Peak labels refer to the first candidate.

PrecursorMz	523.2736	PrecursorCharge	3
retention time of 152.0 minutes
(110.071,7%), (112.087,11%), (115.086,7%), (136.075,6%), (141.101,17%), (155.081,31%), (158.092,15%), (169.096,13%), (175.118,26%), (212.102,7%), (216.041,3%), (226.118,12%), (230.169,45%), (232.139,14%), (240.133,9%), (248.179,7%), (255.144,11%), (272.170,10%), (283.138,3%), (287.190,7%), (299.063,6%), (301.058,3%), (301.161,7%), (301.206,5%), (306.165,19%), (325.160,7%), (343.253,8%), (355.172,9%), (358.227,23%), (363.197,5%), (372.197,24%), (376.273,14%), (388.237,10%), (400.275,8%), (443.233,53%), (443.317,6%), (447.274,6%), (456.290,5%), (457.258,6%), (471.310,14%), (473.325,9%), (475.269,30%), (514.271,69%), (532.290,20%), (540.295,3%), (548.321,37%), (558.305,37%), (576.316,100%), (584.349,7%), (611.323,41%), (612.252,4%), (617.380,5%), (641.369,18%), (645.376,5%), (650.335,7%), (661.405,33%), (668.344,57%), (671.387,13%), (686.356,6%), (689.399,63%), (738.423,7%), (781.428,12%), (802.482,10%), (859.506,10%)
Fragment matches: y1 (175.118), y2 (232.139), y6 (612.252), b1 (287.190), b2 (388.237), b3 (475.269), b4 (576.316), b5 (689.399), b6 (802.482), b7 (859.506), y1-NH3 (158.092), y3-H3PO4 (301.161), y4-H3PO4 (372.197), y5-H3PO4 (443.233), y6-H3PO4 (514.271), y7-H3PO4 (611.323), y7-H3PO4++ (306.165), y8-H3PO4 (668.344), y9-H3PO4 (781.428), b3-H2O (457.258), b4-H2O (558.305), b5-H2O (671.387), a3 (447.274), a4 (548.321), a5 (661.405), internal PA-CO (141.101), internal GP (155.081), internal PA (169.096), internal GPA (226.118), internal PAA (240.133), R-NH3 immonium (112.087), intact tag (230.169)
Match: (+229.16)-GTSTLLGPAAAS(+79.97)GR (secure, 99%)
Modifications: a TMT 6/10/11-plex tag on the N-terminus and phosphorylation on S12 | Formula: C60[13C]4H112N18[15N]O24P | Monoisotopic mass: 1566.7970 Da | Error: +1.3 ppm | Bond coverage: 10 of 13 | Measured neutral mass: 1566.799 Da | Order not fixed by the main ion series: A9-S12

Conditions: Sampled organism(s): Chlamydomonas reinhardtii. Conditions of this sample: method: TMT 6-plex, Q Exactive Plus. Cleaved with trypsin. Fragmentation was carried out by HCD.